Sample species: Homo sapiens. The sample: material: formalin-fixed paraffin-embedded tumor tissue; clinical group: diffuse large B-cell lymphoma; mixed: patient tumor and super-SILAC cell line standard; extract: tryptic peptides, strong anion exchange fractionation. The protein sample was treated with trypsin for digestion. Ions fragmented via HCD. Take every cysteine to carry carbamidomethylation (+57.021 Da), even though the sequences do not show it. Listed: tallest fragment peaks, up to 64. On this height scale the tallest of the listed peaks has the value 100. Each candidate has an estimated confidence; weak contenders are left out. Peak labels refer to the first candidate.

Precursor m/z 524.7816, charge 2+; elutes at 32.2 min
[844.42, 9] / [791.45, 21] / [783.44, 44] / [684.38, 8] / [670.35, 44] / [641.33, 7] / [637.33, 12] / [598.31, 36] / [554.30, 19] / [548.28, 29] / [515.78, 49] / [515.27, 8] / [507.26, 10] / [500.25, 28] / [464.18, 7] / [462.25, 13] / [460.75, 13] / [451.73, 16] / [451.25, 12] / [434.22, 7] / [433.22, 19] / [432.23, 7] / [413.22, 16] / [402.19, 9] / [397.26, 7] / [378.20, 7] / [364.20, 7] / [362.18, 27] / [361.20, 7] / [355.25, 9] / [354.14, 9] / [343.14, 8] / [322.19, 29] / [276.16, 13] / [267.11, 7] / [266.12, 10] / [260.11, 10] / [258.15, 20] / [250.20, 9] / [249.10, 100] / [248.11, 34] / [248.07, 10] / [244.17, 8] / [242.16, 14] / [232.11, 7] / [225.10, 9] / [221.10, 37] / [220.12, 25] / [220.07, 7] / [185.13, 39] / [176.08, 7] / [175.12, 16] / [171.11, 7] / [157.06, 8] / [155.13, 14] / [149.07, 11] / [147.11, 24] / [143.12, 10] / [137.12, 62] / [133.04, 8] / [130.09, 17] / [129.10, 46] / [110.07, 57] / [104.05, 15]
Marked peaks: [(110.07, "Imm-H"), (129.10, "y1-H2O"), (130.09, "y1-NH3"), (143.12, "internal-AV-CO"), (147.11, "y1"), (171.11, "internal-AV"), (185.13, "internal-LA"), (225.10, "internal-SH"), (248.11, "b2-H2O"), (249.10, "b2-NH3"), (258.15, "y2-H2O"), (266.12, "b2"), (267.11, "internal-HE"), (276.16, "y2"), (322.19, "internal-HLA"), (354.14, "internal-SHE"), (361.20, "b3-H2O"), (362.18, "b3-NH3"), (378.20, "b7-H2O²⁺"), (413.22, "y3"), (432.23, "b4-H2O"), (433.22, "b4-NH3"), (460.75, "y8²⁺"), (500.25, "y4"), (515.78, "prec-H2O²⁺"), (670.35, "y6"), (783.44, "y7")]
Proposed sequence: QHLAVSHEK, 0.99
Molecular formula: C45H73N15O14 | Theoretical neutral mass: 1047.5461 Da | Taxon: Homo sapiens | Observed mass: 1047.549 Da | Residues whose order the peaks leave open: A4-V5